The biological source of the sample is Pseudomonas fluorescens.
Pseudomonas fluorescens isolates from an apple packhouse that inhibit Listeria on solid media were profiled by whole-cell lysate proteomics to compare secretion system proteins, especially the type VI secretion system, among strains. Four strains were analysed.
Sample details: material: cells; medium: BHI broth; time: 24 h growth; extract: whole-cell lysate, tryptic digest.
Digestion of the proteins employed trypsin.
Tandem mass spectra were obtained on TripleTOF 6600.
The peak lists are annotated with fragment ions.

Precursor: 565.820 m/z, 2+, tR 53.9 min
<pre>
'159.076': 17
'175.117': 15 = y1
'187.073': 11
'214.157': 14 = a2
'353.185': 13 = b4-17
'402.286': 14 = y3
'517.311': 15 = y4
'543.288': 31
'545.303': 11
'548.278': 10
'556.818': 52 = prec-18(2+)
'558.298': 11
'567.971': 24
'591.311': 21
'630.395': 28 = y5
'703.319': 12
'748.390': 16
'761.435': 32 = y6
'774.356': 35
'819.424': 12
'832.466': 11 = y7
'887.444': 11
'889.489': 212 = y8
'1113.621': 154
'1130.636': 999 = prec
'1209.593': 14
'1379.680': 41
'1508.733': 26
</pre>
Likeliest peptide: QIGAMLDKVR
Probability correct: 0.99
Competing matches: none
Modifications: none
Bond coverage: 7 of 9
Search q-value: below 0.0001
Neutral mass: 1129.625 Da